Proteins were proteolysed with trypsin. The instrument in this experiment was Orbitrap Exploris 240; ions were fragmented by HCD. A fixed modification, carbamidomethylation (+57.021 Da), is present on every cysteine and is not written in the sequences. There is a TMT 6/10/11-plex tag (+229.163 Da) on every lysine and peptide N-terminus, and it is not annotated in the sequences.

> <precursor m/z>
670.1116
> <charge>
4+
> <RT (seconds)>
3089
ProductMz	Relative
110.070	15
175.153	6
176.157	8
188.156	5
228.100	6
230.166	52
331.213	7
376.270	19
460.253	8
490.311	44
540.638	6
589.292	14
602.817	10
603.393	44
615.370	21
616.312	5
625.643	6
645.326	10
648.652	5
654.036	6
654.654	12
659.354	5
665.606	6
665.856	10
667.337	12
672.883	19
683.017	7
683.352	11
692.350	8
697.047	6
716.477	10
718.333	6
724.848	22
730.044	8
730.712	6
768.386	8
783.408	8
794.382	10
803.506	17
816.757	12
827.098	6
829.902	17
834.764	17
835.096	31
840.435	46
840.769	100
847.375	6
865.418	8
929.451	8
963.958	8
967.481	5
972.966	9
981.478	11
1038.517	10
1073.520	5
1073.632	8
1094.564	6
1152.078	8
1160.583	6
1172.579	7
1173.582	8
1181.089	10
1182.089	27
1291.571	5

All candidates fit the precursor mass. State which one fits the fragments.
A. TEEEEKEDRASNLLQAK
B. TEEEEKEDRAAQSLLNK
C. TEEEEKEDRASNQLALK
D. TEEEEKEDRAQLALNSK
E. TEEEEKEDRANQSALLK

Answer: B (TEEEEKEDRAAQSLLNK).

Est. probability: 0.99
What each peak is:
* 230.166 = intact tag
* 331.213 = b1
* 376.270 = y1
* 460.253 = b2
* 490.311 = y2
* 589.292 = b3
* 602.817 = b6++
* 603.393 = y3
* 615.370 = y9++
* 625.643 = b12+++
* 654.036 = y13+++
* 654.654 = b13+++
* 665.606 = prec-H2O++++
* 665.856 = prec-NH3++++
* 667.337 = b7++
* 672.883 = y10++
* 692.350 = b14+++
* 697.047 = y14+++
* 716.477 = y4
* 718.333 = b4
* 724.848 = b8++
* 730.044 = b15+++
* 794.382 = b9-NH3++
* 803.506 = y5
* 829.902 = b10-NH3++
* 847.375 = b5
* 865.418 = b11-NH3++
* 929.451 = b12-NH3++
* 972.966 = b13-NH3++
* 981.478 = b13++
* 1073.632 = y8
* 1094.564 = b15++